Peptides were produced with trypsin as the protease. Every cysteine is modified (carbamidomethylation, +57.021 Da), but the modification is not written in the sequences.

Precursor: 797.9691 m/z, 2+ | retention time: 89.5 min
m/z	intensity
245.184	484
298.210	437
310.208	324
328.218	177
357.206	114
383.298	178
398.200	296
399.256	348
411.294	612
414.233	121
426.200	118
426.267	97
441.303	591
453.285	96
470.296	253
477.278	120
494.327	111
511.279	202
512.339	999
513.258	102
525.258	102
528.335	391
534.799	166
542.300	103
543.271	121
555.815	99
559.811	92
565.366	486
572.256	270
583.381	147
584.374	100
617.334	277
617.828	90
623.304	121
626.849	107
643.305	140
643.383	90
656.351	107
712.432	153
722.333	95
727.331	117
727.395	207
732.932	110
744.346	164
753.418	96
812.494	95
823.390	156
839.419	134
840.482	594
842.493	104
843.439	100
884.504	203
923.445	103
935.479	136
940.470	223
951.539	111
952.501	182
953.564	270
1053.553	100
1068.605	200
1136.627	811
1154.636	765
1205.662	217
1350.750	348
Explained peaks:
mz,ion
245.184,y(2) +IL
441.303,y(4) +PV
528.335,y(5) +S
884.504,y(8) +ELN
298.210,b(3) +AIL
411.294,b(4) +L
512.339,b(5) +T
583.381,b(6) +A
840.482,b(8) +QE
953.564,b(9) +L
1154.636,b(11) +NS
1350.750,b(13) +PV
494.327,b(5)-H2O
565.366,b(6)-H2O
1136.627,b(11)-H2O
383.298,a(4)
310.208,int(PVI)
328.218,int(LLT)
398.200,int(NSPV)
399.256,int(LLTA)
414.233,int(LTAQ)
Potential peptides:
  AILLTAQELNSPVIL, 99%
Modified residues: none; Elemental formula: C73H127N17O22; Error: -6.6 ppm; Share of listed intensity explained: 60%; Cleavages seen: 10 of 14; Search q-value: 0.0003; Observed mass: 1593.924 Da; Peptide ends: one end was not made by the enzyme; Residues whose order the peaks leave open: A1-L3, P12-V13